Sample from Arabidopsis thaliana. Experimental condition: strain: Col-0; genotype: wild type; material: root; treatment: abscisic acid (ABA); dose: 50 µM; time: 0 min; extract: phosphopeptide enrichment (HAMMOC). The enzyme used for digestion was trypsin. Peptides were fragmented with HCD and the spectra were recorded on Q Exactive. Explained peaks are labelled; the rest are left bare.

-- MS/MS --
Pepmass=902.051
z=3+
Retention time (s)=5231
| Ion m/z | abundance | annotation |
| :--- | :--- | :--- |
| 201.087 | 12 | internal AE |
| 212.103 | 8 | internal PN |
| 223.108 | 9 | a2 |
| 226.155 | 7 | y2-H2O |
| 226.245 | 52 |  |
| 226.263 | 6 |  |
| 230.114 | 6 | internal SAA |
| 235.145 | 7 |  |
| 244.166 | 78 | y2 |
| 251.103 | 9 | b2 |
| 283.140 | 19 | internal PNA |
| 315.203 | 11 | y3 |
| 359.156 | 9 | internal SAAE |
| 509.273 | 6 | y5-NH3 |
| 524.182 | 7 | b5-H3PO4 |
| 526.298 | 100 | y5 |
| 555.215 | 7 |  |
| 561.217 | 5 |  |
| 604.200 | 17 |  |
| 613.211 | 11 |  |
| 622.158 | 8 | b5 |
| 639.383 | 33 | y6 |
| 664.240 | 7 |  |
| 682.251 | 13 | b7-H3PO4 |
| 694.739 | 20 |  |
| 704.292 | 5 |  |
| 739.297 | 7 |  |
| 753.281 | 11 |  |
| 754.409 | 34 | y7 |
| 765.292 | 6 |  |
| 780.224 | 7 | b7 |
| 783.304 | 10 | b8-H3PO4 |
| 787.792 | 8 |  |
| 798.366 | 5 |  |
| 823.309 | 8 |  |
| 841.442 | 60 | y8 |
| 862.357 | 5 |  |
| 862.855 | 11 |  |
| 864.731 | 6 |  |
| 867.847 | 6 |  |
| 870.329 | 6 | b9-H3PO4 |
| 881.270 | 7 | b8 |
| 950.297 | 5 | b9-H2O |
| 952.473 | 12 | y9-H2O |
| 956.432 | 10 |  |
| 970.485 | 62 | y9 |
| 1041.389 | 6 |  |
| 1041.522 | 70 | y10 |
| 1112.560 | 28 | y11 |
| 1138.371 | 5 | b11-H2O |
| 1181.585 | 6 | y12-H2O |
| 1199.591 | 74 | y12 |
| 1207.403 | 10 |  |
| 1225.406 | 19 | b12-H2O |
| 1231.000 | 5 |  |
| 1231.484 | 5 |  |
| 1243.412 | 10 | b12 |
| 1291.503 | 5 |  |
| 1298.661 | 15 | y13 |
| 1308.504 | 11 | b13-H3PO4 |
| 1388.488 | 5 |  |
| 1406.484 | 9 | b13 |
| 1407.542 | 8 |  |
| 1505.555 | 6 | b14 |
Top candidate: SYS(ph)GM(ox)SATSSTSYVSAAESDLPNAPK 90%
Mods: phosphorylation on S3 and oxidation on M5
Molecular formula: C109H171N28O48PS
Monoisotopic mass: 2703.1259 Da
Bonds covered: 16 of 25
Observed mass: 2703.131 Da